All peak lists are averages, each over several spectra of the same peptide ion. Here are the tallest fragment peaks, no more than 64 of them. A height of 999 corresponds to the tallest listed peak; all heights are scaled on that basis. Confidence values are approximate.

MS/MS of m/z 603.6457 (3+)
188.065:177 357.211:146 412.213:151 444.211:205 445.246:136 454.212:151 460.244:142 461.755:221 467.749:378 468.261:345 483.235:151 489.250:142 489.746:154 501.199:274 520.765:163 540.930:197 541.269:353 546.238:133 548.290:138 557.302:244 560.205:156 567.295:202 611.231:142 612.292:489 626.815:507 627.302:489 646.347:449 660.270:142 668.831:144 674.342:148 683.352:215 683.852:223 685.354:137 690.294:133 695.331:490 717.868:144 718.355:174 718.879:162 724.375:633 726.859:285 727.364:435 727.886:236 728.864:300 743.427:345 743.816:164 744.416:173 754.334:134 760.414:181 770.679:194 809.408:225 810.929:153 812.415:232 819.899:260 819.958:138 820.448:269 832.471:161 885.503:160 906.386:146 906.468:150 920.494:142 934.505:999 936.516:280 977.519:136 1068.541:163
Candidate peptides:
1. GLWSLTGC[+57.0215]PILQNHGR (90%)
Modifications: carbamidomethylation on C8; Matched intensity: 35%; Order taken from the database: G1-L2, T6-C8, P9-I10, L11-Q12, N13-R16
Ion assignments: y4 = 483.235, y6 = 724.375, y8 = 934.505, y8^2 = 467.749, y11^2 = 626.815, y12^2 = 683.352, y13^2 = 726.859, y14^2 = 819.899, b4 = 444.211, b5 = 557.302, y7-NH3 = 820.448, y12-H2O^2 = 674.342, y13-H2O^2 = 717.868, y13-NH3^2 = 718.355, y12^2 isotope = 683.852, y13^2 isotope = 727.364

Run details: The sample comes from Zea mays. Fragmented using CID.